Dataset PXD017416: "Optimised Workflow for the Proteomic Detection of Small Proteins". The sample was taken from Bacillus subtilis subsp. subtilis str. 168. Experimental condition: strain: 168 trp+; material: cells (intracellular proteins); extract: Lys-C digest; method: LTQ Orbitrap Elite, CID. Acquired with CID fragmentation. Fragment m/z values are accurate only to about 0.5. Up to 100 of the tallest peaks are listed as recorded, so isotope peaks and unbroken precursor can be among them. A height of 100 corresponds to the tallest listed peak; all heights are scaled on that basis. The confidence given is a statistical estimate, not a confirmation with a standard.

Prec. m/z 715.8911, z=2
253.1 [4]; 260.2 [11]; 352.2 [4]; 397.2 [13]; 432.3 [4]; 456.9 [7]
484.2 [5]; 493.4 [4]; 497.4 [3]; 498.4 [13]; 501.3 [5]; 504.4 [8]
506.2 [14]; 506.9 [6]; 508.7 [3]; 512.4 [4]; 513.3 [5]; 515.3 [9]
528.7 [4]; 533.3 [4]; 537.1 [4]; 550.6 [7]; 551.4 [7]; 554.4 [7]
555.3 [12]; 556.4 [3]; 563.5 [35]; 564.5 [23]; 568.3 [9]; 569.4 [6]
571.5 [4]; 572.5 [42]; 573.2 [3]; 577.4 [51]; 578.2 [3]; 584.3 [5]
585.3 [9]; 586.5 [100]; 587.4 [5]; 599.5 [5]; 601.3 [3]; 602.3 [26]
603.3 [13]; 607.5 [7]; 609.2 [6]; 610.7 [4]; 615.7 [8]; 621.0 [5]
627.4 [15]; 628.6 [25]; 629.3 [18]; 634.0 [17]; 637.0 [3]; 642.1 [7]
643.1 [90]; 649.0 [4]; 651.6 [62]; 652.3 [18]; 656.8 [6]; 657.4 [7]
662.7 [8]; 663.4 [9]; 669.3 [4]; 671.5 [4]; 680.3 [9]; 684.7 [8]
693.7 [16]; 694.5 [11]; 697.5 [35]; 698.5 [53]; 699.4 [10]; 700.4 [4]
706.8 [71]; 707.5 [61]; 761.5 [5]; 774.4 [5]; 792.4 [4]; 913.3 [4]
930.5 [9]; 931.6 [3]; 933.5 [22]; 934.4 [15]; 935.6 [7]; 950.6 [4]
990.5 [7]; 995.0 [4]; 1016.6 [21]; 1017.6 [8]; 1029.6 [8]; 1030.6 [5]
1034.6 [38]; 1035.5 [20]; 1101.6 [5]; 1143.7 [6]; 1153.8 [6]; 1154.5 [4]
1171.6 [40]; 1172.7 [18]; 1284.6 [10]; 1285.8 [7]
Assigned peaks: {"260.2": "y2 or a3", "397.2": "y3", "484.2": "b5-NH3", "498.4": "y4", "501.3": "b5", "515.3": "y8++", "572.5": "y9++", "586.5": "b10++", "615.7": "y10++", "629.3": "a6", "643.1": "b11++", "651.6": "y11++", "657.4": "b6", "706.8": "p-H2O++", "774.4": "y6", "930.5": "y7", "931.6": "y7 13C", "933.5": "b8", "934.4": "b8 13C", "1016.6": "b9-H2O", "1029.6": "y8", "1030.6": "y8 13C", "1034.6": "b9", "1035.5": "b9 13C", "1143.7": "y9", "1171.6": "b10", "1172.7": "b10 13C", "1284.6": "b11", "1285.8": "b11 13C"}
Proposed sequence: EASNVRYLTHIK (very strong)
Calculated mass: 1429.7678 Da
Precursor mass error: -0.1 ppm
Backbone bonds with an ion: 10 of 11
Protein's organism: Bacillus subtilis
Observed mass: 1429.768 Da
Residues the ladder does not order: Y7-L8